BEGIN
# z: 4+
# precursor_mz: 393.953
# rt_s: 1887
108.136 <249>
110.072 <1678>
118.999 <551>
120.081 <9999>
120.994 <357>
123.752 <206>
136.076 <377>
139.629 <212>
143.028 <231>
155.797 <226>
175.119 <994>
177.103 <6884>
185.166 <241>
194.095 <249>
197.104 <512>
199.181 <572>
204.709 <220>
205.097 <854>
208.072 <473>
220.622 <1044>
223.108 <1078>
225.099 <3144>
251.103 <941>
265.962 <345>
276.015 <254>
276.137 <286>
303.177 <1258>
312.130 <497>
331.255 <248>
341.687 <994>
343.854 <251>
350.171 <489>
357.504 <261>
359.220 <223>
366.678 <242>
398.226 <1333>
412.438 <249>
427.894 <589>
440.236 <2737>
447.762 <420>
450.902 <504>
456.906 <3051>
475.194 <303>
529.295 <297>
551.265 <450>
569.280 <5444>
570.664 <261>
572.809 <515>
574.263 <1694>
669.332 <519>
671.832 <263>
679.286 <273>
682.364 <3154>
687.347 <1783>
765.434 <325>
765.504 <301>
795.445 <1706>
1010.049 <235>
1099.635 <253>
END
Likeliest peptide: GFSHSYVLIEHQR
Probability: 99%
Alternatives: none close
Backbone bonds with an ion: 11 of 12 | Precursor neutral mass: 1571.783 Da
Assignments:
H immonium: 110.072
F immonium: 120.081
Y immonium: 136.076
y1: 175.119
a2: 177.103
int. SH-CO: 197.104
b2: 205.097
y3²⁺: 220.622
int. SY-CO: 223.108
int. SH: 225.099
int. SY: 251.103
y4-H2O²⁺: 276.137
y2: 303.177
int. SHS: 312.130
y5²⁺: 341.687
int. SYV: 350.171
y6²⁺: 398.226
y10³⁺: 427.894
y3: 440.236
y7²⁺: 447.762
y11³⁺: 456.906
int. SHSY: 475.194
y8²⁺: 529.295
y4-H2O: 551.265
y4: 569.280
y9²⁺: 572.809
b6: 679.286
y5: 682.364
y6: 795.445

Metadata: Species of origin: Homo sapiens. Conditions of this sample: strain: U2OS; material: cells; method: Q Exactive HF; fraction: F4. Protease: trypsin. Frag. method: HCD.